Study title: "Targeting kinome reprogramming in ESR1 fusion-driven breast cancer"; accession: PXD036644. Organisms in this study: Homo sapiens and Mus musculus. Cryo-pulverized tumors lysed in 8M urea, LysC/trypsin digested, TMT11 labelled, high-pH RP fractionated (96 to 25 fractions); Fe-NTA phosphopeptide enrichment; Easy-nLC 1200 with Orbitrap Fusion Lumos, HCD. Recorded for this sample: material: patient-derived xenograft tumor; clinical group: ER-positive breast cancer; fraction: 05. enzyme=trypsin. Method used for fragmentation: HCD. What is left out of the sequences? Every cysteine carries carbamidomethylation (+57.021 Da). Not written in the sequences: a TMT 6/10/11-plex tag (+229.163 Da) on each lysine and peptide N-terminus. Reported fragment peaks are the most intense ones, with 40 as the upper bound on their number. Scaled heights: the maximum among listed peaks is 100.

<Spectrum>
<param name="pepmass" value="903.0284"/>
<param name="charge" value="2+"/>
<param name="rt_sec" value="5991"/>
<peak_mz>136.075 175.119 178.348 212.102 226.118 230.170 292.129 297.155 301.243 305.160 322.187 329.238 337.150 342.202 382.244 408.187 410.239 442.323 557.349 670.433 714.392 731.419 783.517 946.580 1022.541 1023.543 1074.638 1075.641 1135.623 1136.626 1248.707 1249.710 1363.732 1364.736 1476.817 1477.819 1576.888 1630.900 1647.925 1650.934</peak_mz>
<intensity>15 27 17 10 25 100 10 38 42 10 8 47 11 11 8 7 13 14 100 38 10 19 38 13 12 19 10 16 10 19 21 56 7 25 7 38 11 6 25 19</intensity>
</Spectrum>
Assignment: VLDIIYQPQAIFR 99%
Formula: C83[13C]4H138N19[15N]O21
Error: -1.5 ppm
Intensity explained: 69%
Bond coverage: 9 of 12
Source protein: Notchless protein homolog 1 (NLE1, Q9NVX2)
Protein's organism: Homo sapiens
Observed mass: 1804.042 Da
Fragment matches:
- 557.349: b3+
- 230.170: intact tag
- 329.238: b1+
- 301.243: a1+
- 670.433: b4+
- 297.155: internal-PQA
- 783.517: b5+
- 175.119: y1+
- 226.118: internal-QP
- 1248.707: y10+
- 731.419: y6+
- 136.075: imm(Y)
- 442.323: b2+
- 946.580: b6+
- 410.239: internal-PQAI
- 1022.541: y8+
- 342.202: internal-LDI
- 1074.638: b7+
- 1135.623: y9+
- 714.392: y6-NH3+
- 292.129: internal-YQ
- 305.160: y2-NH3+
- 322.187: y2+
- 1476.817: y12+
- 1363.732: y11+